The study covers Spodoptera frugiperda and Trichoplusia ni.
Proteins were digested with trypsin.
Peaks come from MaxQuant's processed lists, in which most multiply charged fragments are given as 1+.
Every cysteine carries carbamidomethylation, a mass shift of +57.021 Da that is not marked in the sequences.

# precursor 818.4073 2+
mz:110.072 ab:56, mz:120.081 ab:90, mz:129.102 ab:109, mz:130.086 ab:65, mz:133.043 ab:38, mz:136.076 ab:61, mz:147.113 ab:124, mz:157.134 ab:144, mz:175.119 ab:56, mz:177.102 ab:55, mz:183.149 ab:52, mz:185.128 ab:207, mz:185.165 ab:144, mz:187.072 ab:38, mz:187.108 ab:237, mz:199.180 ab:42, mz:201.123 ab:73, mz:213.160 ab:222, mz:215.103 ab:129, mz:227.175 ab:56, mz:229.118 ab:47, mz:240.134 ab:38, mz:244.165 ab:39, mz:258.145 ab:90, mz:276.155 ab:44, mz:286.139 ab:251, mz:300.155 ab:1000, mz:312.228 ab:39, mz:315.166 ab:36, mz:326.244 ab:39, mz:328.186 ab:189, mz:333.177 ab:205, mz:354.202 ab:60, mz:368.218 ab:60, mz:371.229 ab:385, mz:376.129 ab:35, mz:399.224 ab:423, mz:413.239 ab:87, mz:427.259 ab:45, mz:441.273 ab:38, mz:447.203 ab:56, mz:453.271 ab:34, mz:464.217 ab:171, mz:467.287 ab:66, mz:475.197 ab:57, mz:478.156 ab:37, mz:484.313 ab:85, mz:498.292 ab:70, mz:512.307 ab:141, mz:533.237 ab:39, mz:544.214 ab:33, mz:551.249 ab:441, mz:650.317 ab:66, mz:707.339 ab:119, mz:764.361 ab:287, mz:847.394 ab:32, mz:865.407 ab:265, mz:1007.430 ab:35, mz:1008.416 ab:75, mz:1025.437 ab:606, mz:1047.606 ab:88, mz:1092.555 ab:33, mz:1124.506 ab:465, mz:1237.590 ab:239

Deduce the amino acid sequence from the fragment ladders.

Precursor record: m/z 818.4073 | charge 2+ | neutral mass 1634.800 Da.

In the y series, reading runs from the C-terminus and begins at water plus a proton (19.018):
y1 147.113: +128.095 = K
y2 276.155: +129.042 = E
y3 333.177: +57.022 = G
y4 464.217: +131.040 = M
y5 551.249: +87.032 = S
y6 650.317: +99.068 = V
y7 707.339: +57.022 = G
y8 764.361: +57.022 = G
y9 865.407: +101.046 = T
y10 1025.437: +160.030 = C(+57.02)
y11 1124.506: +99.069 = V
y12 1237.590: +113.084 = L/I
Difference between MH+ and the last y ion: 398.22 = a gap, not read here

The b series is read from the N-terminus and starts from a proton (1.007):
b2 185.128: +184.121 = a gap (could be A + L/I, in either order)
b3 300.155: +115.027 = D
b4 399.224: +99.069 = V
b5 512.307: +113.083 = L/I

Together the steps give <gap 184.121>DVLVCTGGVSMGEK, with each open stretch written as its mass. Read L as L or I.

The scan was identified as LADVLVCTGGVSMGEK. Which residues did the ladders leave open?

- LA: calculated 184.121, observed 184.121
Calculated mass 1634.801 Da; observed 1634.800 Da.

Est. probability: 99%
Identified fragments:
y1-H2O	129.102
y1-NH3	130.086
C(cam) immonium	133.043
y1	147.113
a2	157.134
b2	185.128
internal-VL-CO	185.165
internal-AD	187.072
internal-VS	187.108
internal-VL	213.160
internal-DV	215.103
y2-H2O	258.145
y2	276.155
internal-ADV	286.139
b3	300.155
internal-VLV	312.228
y3-H2O	315.166
internal-DVL	328.186
y3	333.177
a4	371.229
internal-CTGG	376.129
b4	399.224
y4	464.217
a5	484.313
b5	512.307
y5-H2O	533.237
y5	551.249
y6	650.317
y7	707.339
y8	764.361
y9-H2O	847.394
y9	865.407
y10-H2O	1007.430
y10-NH3	1008.416
y10	1025.437
y11	1124.506
y12	1237.590